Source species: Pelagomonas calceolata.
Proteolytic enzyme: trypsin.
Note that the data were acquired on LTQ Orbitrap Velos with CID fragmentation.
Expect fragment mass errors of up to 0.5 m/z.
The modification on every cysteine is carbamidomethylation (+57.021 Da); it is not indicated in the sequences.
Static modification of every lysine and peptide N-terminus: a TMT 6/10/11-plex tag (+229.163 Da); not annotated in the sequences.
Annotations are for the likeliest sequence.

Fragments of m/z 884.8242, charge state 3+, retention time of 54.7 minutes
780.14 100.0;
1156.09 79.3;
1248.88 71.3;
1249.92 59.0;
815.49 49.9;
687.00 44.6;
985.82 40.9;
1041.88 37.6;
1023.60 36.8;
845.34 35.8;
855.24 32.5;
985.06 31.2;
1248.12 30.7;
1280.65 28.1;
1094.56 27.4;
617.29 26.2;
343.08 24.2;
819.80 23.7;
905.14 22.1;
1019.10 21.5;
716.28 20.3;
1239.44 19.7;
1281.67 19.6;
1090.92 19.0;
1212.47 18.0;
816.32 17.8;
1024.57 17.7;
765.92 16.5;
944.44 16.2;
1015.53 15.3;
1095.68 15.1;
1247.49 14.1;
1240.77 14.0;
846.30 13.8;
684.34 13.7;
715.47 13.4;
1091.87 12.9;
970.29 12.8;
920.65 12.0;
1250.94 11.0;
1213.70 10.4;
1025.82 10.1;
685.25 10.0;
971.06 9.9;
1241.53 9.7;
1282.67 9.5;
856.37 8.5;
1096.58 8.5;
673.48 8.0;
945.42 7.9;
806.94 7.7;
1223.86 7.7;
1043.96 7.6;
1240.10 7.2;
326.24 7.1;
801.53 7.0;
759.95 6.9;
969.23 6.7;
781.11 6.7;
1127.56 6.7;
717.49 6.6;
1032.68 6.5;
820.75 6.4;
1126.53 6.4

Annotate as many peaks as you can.
780.14 -> b11^2+, 1156.09 -> b18^2+, 815.49 -> b12^2+, 687.00 -> b9^2+, 1041.88 -> b16^2+, 1023.60 -> y9, 845.34 -> b6, 855.24 -> y14^2+, 985.06 -> b15^2+, 1280.65 -> y12, 1094.56 -> y10, 617.29 -> b4, 343.08 -> y3, 819.80 -> y13^2+, 716.28 -> b5, 1281.67 -> y12 isotope, 1090.92 -> b17^2+, 1024.57 -> y9 isotope, 944.44 -> b7, 1015.53 -> b8, 1095.68 -> y10 isotope, 846.30 -> b6 isotope, 684.34 -> y6, 715.47 -> b10^2+, 920.65 -> b14^2+, 945.42 -> b7 isotope, 1240.10 -> b20^2+, 326.24 -> y3-NH3, 969.23 -> y16^2+, 1032.68 -> b16-H2O^2+, 1126.53 -> y19^2+

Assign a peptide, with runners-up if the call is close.
1. GNSEVEVAKGEAPLELVEPAR, high

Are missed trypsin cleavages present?
missed=1; after K9.

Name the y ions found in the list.
y3, y6, y9, y10, y12, y13, y14, y16 and y19.